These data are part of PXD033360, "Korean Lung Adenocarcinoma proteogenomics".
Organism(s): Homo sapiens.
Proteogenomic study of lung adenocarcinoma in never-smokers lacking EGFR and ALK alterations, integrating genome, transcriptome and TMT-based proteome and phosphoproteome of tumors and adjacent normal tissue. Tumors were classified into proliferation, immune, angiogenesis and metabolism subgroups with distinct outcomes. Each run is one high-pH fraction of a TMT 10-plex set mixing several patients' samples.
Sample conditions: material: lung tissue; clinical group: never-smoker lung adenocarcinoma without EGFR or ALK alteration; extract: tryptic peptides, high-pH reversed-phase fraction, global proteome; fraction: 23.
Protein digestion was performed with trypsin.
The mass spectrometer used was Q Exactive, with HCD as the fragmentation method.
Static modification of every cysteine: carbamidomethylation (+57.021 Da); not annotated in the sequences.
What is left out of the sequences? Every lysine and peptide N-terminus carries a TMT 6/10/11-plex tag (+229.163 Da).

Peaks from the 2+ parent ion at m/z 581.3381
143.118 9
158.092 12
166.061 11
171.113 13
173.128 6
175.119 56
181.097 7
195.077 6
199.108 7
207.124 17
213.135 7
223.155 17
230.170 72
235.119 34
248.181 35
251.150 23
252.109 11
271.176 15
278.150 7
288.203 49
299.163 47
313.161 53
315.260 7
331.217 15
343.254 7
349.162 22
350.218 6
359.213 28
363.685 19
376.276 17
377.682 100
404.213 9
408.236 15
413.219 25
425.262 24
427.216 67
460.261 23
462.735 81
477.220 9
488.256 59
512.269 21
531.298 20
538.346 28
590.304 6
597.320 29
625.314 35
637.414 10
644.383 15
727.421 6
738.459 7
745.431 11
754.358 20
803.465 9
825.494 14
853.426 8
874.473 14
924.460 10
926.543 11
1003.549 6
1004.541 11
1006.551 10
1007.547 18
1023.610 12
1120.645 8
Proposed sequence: ETALTELR
Reliability: very strong
Mods: only the fixed ones | Formula: C47[13C]4H89N12[15N]O17 | Cleavages seen: 7 of 7 | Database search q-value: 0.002 | Observed mass: 1160.662 Da | Order not fixed by the main ion series: none
Fragment assignments: y(1) 175.119, y(2) 288.203, y(7) 803.465, b(1) 359.213, b(2) 460.261, b(3) 531.298, b(4) 644.383, b(5) 745.431, b(6) 874.473, y(1)-NH3 158.092, y(2)-NH3 271.176, b(5)-H2O 727.421, a(1) 331.217, intact tag 230.170